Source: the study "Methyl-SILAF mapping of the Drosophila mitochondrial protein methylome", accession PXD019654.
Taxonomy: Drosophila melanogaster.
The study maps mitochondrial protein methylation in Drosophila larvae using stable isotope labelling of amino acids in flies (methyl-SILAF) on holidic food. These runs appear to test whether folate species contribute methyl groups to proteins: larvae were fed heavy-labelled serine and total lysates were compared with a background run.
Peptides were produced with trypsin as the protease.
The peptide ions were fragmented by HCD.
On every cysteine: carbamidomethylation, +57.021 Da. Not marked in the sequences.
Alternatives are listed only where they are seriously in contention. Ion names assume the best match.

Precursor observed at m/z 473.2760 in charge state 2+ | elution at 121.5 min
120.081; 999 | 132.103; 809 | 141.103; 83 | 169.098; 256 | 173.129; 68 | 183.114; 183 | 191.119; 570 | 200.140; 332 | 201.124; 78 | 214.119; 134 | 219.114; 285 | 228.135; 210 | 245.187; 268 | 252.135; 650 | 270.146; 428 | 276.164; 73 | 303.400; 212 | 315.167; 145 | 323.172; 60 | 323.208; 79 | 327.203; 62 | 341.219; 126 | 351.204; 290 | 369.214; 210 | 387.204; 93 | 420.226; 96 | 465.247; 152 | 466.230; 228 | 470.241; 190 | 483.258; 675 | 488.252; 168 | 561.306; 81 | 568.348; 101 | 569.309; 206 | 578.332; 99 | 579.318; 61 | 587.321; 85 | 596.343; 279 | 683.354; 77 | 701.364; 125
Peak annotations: 120.081 is F immonium | 132.103 is y1 | 483.258 is internal-PATVN | 252.135 is internal-PAT-H2O | 191.119 is a2 | 270.146 is internal-PAT | 200.140 is internal-NL-CO | 219.114 is b2 | 596.343 is internal-PATVNL | 245.187 is y2 | 169.098 is internal-AP | 228.135 is internal-NL | 369.214 is internal-PATV | 569.309 is b6-H2O | 470.241 is b5-H2O | 183.114 is internal-TV-H2O | 488.252 is b5 | 315.167 is internal-TVN | 214.119 is internal-VN | 341.219 is y3-H2O | 701.364 is b7 | 387.204 is b4 | 587.321 is b6 | 141.103 is internal-AP-CO | 201.124 is internal-TV | 683.354 is b7-H2O | 173.129 is internal-TV-CO | 327.203 is internal-VNL
Call: FAPATVNLL
Match confidence: near certain
Chemical formula: C45H72N10O12
Bonds covered: 6 of 8
Observed mass: 944.537 Da
Termini: one end was not made by the enzyme
Order not fixed by the main ion series: F1-A2, P3-A4